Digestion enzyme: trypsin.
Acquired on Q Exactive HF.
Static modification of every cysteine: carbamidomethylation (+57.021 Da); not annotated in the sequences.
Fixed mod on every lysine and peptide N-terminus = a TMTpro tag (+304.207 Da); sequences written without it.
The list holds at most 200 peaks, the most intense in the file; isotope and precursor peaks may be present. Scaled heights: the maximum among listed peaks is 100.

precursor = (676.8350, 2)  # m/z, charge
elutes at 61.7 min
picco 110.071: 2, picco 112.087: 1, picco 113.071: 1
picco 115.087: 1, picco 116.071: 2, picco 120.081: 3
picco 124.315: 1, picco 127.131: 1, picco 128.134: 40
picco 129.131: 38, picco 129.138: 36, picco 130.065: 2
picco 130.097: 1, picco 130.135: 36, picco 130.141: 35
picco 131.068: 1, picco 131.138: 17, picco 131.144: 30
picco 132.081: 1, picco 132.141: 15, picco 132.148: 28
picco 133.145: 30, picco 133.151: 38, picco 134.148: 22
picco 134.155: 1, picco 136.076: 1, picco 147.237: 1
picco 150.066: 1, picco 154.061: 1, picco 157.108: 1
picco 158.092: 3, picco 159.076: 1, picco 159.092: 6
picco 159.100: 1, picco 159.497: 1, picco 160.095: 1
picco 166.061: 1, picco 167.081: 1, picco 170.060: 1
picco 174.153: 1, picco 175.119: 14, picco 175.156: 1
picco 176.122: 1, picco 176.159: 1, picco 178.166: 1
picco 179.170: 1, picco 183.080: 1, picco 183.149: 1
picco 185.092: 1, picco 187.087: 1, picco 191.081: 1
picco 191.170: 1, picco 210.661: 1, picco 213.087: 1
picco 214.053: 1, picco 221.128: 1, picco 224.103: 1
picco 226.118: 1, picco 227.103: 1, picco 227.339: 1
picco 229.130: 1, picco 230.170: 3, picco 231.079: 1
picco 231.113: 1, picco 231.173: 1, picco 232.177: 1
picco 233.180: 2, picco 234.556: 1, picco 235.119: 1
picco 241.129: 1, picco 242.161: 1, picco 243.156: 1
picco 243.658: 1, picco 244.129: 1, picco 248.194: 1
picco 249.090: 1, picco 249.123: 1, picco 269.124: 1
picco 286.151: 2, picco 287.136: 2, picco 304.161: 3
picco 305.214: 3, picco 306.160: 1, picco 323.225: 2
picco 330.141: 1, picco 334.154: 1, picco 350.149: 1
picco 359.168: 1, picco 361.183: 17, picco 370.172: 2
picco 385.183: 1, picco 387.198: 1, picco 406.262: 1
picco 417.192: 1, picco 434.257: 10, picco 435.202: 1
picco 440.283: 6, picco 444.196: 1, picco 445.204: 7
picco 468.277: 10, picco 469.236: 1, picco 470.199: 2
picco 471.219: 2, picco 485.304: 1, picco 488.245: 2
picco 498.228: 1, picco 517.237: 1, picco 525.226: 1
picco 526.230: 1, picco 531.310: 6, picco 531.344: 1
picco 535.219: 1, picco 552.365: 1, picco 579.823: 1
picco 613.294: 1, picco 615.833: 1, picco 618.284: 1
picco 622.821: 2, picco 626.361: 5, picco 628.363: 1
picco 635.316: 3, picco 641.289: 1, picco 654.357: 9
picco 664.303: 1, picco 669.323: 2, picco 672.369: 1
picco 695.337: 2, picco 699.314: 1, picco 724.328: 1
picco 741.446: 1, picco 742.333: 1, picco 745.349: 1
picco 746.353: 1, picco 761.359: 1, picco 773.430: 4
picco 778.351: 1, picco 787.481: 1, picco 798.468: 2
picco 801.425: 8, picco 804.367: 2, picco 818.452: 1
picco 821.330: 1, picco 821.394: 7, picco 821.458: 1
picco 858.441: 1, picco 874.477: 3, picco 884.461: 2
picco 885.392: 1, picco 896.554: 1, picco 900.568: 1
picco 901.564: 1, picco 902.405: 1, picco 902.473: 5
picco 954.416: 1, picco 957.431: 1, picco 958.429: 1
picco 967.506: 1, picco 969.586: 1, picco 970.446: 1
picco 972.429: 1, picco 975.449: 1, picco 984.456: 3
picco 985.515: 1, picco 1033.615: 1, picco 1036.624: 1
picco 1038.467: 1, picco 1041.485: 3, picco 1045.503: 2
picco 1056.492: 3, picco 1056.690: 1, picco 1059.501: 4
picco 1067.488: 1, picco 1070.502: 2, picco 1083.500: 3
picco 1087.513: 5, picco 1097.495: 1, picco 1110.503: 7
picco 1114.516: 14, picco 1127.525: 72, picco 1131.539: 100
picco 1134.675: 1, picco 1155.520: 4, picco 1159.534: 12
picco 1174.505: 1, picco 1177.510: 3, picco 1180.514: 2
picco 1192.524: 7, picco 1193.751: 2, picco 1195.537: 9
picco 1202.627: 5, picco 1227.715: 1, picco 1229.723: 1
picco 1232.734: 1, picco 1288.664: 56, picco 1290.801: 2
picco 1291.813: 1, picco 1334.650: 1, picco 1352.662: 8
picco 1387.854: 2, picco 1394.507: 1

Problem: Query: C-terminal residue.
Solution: R = arginine.

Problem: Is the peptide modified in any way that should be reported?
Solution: Yes, it carries oxidation on M5.

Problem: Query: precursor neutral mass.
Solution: 1351.655 Da, from (m/z − 1.00728) × 2.

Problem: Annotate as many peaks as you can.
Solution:
| m/z | ion |
|---|---|
| 112.087 | immonium R-NH3 |
| 120.081 | immonium F |
| 127.131 | reporter |
| 128.134 | reporter |
| 129.131 | reporter |
| 129.138 | reporter |
| 130.135 | reporter |
| 130.141 | reporter |
| 131.138 | reporter |
| 131.144 | reporter |
| 132.141 | reporter |
| 132.148 | reporter |
| 133.145 | reporter |
| 133.151 | reporter |
| 134.148 | reporter |
| 134.155 | reporter |
| 136.076 | immonium Y |
| 157.108 | y1-H2O |
| 158.092 | y1-NH3 |
| 159.092 | immonium W |
| 160.095 | immonium W isotope |
| 175.119 | y1 |
| 176.122 | y1 isotope |
| 286.151 | y2-H2O |
| 287.136 | y2-NH3 |
| 304.161 | y2 |
| 305.214 | cleaved tag |
| 387.198 | y3-CH4SO |
| 440.283 | a1 |
| 468.277 | b1 |
| 488.245 | y4-CH4SO |
| 535.219 | y4-NH3 |
| 626.361 | a2 |
| 635.316 | y5-CH4SO |
| 654.357 | b2 |
| 699.314 | y5 |
| 773.430 | a3 |
| 801.425 | b3 |
| 821.394 | y6-CH4SO |
| 874.477 | a4 |
| 884.461 | b4-H2O |
| 885.392 | y6 |
| 902.473 | b4 |
| 985.515 | b5-CH4SO |
| 1352.662 | parent |

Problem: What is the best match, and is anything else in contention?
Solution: YWFTM[Oxidation]ER
Confidence: 0.99
Not ruled out: none close

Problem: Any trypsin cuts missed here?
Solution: Count: 0.

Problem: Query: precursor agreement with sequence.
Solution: Calculated m/z: 676.8351; error: -0.1 ppm.